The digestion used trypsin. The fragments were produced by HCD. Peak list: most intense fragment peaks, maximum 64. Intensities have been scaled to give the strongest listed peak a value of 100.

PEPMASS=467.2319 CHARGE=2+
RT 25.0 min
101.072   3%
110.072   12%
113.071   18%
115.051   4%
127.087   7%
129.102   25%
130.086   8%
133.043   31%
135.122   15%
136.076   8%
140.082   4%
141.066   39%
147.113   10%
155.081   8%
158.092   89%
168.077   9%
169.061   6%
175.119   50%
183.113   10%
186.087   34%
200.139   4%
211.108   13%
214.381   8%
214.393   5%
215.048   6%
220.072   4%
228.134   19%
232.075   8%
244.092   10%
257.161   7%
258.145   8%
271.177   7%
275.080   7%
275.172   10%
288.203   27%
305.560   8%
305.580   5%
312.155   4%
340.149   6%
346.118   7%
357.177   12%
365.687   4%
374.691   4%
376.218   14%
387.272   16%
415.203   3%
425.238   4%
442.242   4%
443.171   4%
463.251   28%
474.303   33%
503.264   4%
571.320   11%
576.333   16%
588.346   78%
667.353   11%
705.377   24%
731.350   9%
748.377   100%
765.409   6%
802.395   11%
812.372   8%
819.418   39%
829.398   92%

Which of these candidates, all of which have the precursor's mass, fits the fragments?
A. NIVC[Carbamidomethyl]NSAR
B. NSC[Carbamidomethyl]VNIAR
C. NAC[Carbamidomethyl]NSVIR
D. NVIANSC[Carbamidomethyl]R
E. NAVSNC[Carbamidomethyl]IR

Answer: C
Matched fragment ions of the b and y series: 3 for A, 2 for B, 10 for C, 2 for D and 6 for E.

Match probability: 99%
Marked peaks: 175.12 (y1), 288.20 (y2), 387.27 (y3), 474.30 (y4), 588.35 (y5), 748.38 (y6), 374.69 (y6 2+), 819.42 (y7), 186.09 (b2), 346.12 (b3), 271.18 (y2-NH3), 571.32 (y5-NH3), 731.35 (y6-NH3), 365.69 (y6-H2O 2+), 802.40 (y7-NH3), 168.08 (b2-H2O), 169.06 (b2-NH3), 158.09 (a2), 232.08 (AC[Carbamidomethyl] internal), 275.08 (C[Carbamidomethyl]N internal), 133.04 (immonium C(cam))